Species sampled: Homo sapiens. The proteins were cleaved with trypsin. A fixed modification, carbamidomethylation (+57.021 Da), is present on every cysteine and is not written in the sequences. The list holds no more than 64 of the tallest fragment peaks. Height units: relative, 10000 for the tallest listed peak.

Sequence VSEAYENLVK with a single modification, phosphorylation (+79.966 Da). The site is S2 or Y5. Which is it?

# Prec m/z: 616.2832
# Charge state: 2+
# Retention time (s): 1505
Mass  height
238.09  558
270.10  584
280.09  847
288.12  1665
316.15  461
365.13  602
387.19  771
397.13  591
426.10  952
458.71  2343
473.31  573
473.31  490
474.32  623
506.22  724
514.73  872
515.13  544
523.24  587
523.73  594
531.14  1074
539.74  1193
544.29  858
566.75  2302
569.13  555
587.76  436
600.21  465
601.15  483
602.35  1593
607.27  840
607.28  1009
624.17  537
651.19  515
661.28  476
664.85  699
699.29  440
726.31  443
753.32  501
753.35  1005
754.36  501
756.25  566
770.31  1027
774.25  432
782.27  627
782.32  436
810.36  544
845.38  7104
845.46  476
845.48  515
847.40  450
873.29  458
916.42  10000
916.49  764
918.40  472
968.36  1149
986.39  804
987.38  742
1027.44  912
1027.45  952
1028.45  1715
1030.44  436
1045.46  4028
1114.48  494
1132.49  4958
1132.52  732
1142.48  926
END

VSEAY(+79.97)ENLVK, modified at Y5. y6 at 845.38, y7 at 916.42 and y8 at 1045.46 can be matched with the modification on Y5, but not with it on S2.

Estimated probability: 99%
Peak identities:
ion	m/z
SEA internal	288.12
b3	316.15
b4	387.19
y7^2	458.71
y4	473.31
y8^2	523.24
SEAY(+79.97) internal	531.14
y9^2	566.75
Y(+79.97)ENL internal	600.21
y5	602.35
precursor-H2O^2	607.28
y6	845.38
b7	873.29
y7	916.42
b8	986.39
y8-H2O	1027.45
y8	1045.46
y9-H2O	1114.48
y9	1132.49